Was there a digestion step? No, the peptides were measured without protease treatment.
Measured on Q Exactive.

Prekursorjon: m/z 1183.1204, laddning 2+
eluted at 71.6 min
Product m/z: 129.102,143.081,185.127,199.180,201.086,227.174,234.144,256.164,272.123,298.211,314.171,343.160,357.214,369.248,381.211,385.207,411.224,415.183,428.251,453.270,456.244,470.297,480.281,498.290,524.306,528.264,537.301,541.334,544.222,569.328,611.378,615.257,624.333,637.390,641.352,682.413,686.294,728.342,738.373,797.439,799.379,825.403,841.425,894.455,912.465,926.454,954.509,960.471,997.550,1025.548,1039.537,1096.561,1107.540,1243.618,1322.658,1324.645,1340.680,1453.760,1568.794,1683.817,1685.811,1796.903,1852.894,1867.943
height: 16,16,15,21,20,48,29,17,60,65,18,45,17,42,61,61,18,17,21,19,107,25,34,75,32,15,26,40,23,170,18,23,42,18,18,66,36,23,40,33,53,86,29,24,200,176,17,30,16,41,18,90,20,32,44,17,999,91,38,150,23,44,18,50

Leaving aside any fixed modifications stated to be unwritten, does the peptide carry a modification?
No.

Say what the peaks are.
y2	234.14
y3	381.21
y4	480.28
y5	537.30
y6	624.33
y7	738.37
y8	825.40
y9	926.45
y10	1039.54
y11	1096.56
y12	1243.62
y13	1340.68
y14	1453.76
y15	1568.79
y16	1683.82
y17	1796.90
y18	1867.94
b2	227.17
b3	298.21
b4	369.25
b5	498.29
b6	569.33
b7	682.41
b8	797.44
b9	912.47
b10	1025.55
y1-H2O	129.10
y13-H2O	1322.66
b9-H2O	894.46
a2	199.18
a5	470.30
a6	541.33
a10	997.55
internal AA	143.08
internal LA	185.13
internal AE	201.09
internal LAA	256.16
internal AAE	272.12
internal EAI	314.17
internal AAEA	343.16
internal LAAE	385.21
internal AIDD	415.18

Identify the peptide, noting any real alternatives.
LLAAEAIDDIPFGITSNSGVFSK (0.99)

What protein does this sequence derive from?
Protein disulfide-isomerase (P4hb, P09103), residues 175 to 197.

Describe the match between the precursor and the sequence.
The calculated m/z comes out at 1183.1179, for an error of +2.1 ppm.

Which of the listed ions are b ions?
b2, b3, b4, b5, b6, b7, b8, b9 and b10.

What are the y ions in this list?
y2, y3, y4, y5, y6, y7, y8, y9, y10, y11, y12, y13, y14, y15, y16, y17 and y18.